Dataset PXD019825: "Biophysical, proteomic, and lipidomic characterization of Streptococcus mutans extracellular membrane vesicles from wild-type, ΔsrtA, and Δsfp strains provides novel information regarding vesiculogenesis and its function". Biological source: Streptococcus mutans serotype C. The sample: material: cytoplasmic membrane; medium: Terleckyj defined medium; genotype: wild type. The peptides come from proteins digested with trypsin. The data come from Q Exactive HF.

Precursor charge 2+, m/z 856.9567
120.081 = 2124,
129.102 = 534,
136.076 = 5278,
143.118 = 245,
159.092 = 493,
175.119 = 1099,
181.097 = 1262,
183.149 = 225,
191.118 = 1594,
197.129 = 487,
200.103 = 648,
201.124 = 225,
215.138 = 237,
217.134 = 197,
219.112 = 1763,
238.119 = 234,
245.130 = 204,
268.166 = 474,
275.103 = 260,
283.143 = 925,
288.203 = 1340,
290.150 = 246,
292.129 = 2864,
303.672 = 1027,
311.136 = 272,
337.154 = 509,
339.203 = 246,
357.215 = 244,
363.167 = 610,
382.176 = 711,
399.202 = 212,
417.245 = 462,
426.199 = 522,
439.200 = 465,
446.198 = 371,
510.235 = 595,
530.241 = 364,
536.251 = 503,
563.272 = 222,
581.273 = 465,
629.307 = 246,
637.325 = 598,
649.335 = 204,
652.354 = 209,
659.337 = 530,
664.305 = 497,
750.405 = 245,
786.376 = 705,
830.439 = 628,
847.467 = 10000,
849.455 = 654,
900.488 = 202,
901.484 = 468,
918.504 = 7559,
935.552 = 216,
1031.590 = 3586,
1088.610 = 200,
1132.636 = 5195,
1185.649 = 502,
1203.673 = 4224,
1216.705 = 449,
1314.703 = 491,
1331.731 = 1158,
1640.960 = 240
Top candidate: AFYQATLAPLGYELR, 0.99
Modifications: none
Formula: C81H121N19O22
Calculated monoisotopic mass: 1711.8934 Da
Mass error: +3.2 ppm
Bond coverage: 11 of 14
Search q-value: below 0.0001
Protein: VOC family protein (IGS65_000360, A0AAX1K365)
Position in protein: 17-31
Protein's organism: Streptococcus mutans
Neutral mass: 1711.899 Da
Peak annotations:
- imm. F, 120.081
- imm. Y, 136.076
- y1, 175.119
- a2, 191.118
- int. TL-H2O, 197.129
- int. QA, 200.103
- int. TL, 215.138
- b2, 219.112
- int. PLG, 268.166
- int. FY-CO, 283.143
- y2, 288.203
- int. YQ, 292.129
- int. FY, 311.136
- int. APLG, 339.203
- int. ATLA, 357.215
- int. YQA, 363.167
- b3, 382.176
- y3, 417.245
- int. FYQ, 439.200
- b4, 510.235
- b5, 581.273
- y5, 637.325
- b6-H2O, 664.305
- y7-NH3, 830.439
- y7, 847.467
- y8-H2O, 900.488
- y8-NH3, 901.484
- y8, 918.504
- y9, 1031.590
- y10, 1132.636
- y11, 1203.673
- y12-NH3, 1314.703
- y12, 1331.731